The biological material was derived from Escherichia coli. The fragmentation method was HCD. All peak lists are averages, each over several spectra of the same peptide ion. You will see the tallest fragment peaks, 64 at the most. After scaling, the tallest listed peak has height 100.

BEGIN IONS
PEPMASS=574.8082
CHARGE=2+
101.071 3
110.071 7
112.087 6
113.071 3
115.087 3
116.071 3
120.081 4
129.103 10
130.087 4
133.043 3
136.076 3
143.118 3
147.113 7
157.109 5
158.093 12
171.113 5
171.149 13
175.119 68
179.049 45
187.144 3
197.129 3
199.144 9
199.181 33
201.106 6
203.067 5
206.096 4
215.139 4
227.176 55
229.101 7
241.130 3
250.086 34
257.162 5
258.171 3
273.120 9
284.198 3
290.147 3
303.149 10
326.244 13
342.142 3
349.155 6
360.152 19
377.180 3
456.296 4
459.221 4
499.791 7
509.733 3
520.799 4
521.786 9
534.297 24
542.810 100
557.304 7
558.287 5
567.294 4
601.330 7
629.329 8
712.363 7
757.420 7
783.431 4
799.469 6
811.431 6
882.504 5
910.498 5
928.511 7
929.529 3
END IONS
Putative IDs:
1. RETLEM(+15.99)VVR	0.90
PTMs: oxidation on M6
Molecular formula: C47H85N15O16S
Intensity explained: 36%
Protein: D-amino acid dehydrogenase (dadA, P0A6J5)
Species: Escherichia coli
What each peak is: 175.119 is y1 | 629.329 is b5 | 157.109 is y1-H2O | 158.093 is y1-NH3 | 257.162 is y2-NH3 | 456.296 is y4-CH4SO | 799.469 is y7-CH4SO | 928.511 is y8-CH4SO | 712.363 is b6-CH4SO | 811.431 is b7-CH4SO | 910.498 is b8-CH4SO | 601.330 is a5 | 542.810 is precursor-CH4SO^2 | 112.087 is immonium R-NH3 | 929.529 is y8-CH4SO+i